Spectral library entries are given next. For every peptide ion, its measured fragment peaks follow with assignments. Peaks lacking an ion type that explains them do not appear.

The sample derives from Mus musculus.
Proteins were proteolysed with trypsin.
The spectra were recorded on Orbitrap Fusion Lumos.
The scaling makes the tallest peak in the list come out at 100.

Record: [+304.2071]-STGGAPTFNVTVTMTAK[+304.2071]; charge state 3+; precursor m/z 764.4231
120.08,25 imm(F)
171.11,5 PT-CO internal
173.13,5 VT-CO internal
181.10,8 PT-H2O internal
199.11,7 PT internal
201.12,6 VT internal
214.12,3 NV internal
262.12,5 FN internal
297.16,5 NVT-H2O internal
305.21,16 whole tag
315.16,3 NVT internal
392.25,6 b1
451.32,53 y1
460.22,18 PTFN internal
505.33,3 y2-NH3
522.36,21 y2
550.31,3 b3
559.29,5 PTFNV internal
607.34,20 b4
623.40,25 y3
650.38,20 a5
678.37,100 b5
754.44,11 y4
775.43,5 b6
837.48,3 y5-H2O
855.49,16 y5
858.46,16 b7-H2O
876.47,31 b7
954.56,4 y6
995.54,3 a8
1005.53,9 b8-H2O
1023.54,10 b8
1055.61,4 y7
1137.58,10 b9
1236.65,11 b10
Chance of being right: 0.99

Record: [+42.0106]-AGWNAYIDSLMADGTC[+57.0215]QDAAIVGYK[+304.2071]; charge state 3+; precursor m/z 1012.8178
136.08,6 imm(Y)
159.09,29 imm(W)
171.08,2 b2
186.09,3 NA internal
187.07,2 AD internal
201.12,1 SL internal
216.11,8 GW-CO internal
244.09,2 QD internal
244.11,15 GW internal
258.11,3 DAA internal
289.10,4 C[+57.0215]Q internal
298.14,6 IDS-H2O internal
301.13,7 WN internal
305.21,5 whole tag
316.15,4 IDS internal
318.11,2 MAD internal
329.16,17 a3
349.15,6 NAY internal
357.15,38 b3
372.17,2 WNA internal
404.12,7 C[+57.0215]QD internal
429.19,6 GWNA internal
447.19,1 DSLM internal
451.32,29 y1
453.19,2 b4-H2O
471.20,23 b4
475.16,2 C[+57.0215]QDA internal
505.17,2 TC[+57.0215]QD internal
524.22,3 b5-H2O
542.23,100 b5
614.38,17 y2
671.40,61 y3
705.30,11 b6
770.47,38 y4
818.38,2 b7
883.55,12 y5
954.59,7 y6
1025.63,2 y7
1140.66,4 y8
Chance of being right: 0.99

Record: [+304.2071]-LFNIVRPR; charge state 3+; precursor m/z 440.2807
112.09,11 imm(R-NH3)
120.08,77 imm(F)
175.12,40 y1
254.16,10 y2-H2O
255.14,36 y2-NH3
262.12,26 FN internal
272.17,59 y2
305.21,36 whole tag
375.20,18 FNI internal
390.30,27 a1
411.25,31 y3-NH3
418.30,99 b1
428.27,11 y3
510.31,70 y4-NH3
527.34,24 y4
565.37,41 b2
623.40,32 y5-NH3
640.42,14 y5
679.41,46 b3
737.44,61 y6-NH3
754.47,26 y6
884.51,100 y7-NH3
901.53,75 y7
1318.83,72 parent
Chance of being right: 0.99